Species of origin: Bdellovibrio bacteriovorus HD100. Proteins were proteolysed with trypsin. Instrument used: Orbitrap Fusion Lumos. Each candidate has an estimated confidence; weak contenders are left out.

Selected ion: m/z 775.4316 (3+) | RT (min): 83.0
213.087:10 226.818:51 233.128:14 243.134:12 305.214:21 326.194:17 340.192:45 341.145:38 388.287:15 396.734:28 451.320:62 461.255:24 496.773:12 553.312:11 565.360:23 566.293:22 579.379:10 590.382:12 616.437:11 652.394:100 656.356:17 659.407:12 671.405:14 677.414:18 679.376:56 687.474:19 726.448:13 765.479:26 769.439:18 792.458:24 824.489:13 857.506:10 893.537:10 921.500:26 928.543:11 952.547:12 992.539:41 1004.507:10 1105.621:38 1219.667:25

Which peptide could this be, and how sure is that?
(+304.21)-M(+15.99)NLLEALNPDQISNK(+304.21) (prob. 99%)

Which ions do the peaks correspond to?
652.394: y3, 451.320: y1, 679.376: b3, 992.539: b6, 341.145: int(PDQ), 1105.621: b7, 765.479: y4, 921.500: b5, 1219.667: b8, 792.458: b4, 565.360: y2, 566.293: b2, 305.214: tag ion, 243.134: int(LE), 928.543: b6-CH4SO, 553.312: y7²⁺, 857.506: b5-CH4SO, 893.537: y5, 213.087: int(PD)

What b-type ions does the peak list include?
b2, b3, b4, b5, b6, b7 and b8.

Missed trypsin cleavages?
No missed cleavages.

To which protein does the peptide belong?
PotD protein (potD, Q6MN45), residues 90 to 104.